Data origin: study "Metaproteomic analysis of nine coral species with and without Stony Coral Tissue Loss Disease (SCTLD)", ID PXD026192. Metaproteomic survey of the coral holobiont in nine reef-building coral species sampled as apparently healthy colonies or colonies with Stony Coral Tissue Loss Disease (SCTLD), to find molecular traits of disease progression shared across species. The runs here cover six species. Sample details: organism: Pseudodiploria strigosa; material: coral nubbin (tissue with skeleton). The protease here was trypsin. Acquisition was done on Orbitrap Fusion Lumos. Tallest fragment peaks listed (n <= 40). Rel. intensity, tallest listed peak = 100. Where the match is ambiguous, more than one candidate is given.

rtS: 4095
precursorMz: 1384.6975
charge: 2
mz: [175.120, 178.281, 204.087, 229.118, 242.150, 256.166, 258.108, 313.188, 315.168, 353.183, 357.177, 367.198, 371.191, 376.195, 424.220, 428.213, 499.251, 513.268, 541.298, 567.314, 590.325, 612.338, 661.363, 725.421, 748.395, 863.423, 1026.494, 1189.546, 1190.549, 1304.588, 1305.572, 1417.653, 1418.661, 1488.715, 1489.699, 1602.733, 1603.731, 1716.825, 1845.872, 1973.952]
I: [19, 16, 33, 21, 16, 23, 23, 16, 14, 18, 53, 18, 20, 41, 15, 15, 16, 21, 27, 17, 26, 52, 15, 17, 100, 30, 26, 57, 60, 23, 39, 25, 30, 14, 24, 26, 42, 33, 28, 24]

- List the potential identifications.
  VEQIAAIAQELNALDYYDSATINSR (confidence 98%)

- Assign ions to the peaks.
  175.120  y1
229.118  b2
242.150  QI internal
256.166  IAA internal
258.108  EQ internal
313.188  QIA internal
315.168  INS internal
353.183  EQI-H2O internal
357.177  b3
371.191  EQI internal
376.195  y3
428.213  ELNA internal
541.298  b5
590.325  y5
612.338  b6
661.363  y6
725.421  b7
748.395  y7
863.423  y8
1026.494  y9
1189.546  y10
1190.549  y10 M+1
1304.588  y11
1417.653  y12
1418.661  y12 M+1
1488.715  y13
1602.733  y14
1603.731  y14 M+1

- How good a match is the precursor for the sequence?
  The computed m/z is 1384.6905; the error is therefore +5.1 ppm.